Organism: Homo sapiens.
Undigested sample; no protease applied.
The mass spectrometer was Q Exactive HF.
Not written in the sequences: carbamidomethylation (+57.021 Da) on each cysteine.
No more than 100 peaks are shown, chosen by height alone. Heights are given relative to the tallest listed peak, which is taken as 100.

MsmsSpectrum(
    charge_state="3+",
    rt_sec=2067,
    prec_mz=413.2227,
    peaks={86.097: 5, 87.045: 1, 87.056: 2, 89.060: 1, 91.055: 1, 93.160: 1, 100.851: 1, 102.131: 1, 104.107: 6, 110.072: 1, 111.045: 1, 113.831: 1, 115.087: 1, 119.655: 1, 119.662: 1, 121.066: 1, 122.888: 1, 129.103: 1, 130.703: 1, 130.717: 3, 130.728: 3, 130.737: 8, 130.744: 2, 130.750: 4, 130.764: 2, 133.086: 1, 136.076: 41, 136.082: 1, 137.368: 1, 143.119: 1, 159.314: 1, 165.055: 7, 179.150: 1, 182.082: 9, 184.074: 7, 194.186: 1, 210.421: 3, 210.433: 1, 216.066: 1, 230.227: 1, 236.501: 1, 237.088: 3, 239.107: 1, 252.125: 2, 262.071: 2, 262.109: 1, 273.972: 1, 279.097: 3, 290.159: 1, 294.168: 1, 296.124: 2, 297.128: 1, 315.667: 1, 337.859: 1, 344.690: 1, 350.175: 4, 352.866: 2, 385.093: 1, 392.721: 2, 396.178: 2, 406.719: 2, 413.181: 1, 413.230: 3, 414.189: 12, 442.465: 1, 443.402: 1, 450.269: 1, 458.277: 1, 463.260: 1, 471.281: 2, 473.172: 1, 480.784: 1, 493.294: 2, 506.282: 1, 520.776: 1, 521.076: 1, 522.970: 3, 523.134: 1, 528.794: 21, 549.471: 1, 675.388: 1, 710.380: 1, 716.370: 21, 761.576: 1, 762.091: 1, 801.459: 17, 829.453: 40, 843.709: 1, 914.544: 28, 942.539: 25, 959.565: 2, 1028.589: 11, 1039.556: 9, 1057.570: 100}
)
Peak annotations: y1+ = 182.082 | y2+ = 296.124 | b2+ = 294.168 | b3+ = 450.269 | b4++ = 290.159 | b5+ = 716.370 | b6+ = 829.453 | b7+ = 942.539 | b8++ = 528.794 | y2-NH3+ = 279.097 | b5-NH3++ = 350.175 | b6-NH3++ = 406.719 | b7-NH3++ = 463.260 | b8-NH3+ = 1039.556 | a6+ = 801.459 | a7+ = 914.544 | Imm-L/I = 86.097 | Imm-N = 87.056 | Imm-H = 110.072 | Imm-Y = 136.076 | y2+ M+1 = 297.128
Peptide: RHREHLINY (confident)
Modified residues: none | Chemical formula: C54H84N20O14 | Calculated mass: 1236.6476 Da | Precursor error: -1.1 ppm | Matched intensity: 51% | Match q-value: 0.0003 | From protein: Transmembrane protein 41B (TMEM41B, Q5BJD5) | Location: 192-200 | Organism: Homo sapiens | Order taken from the database: R1-H2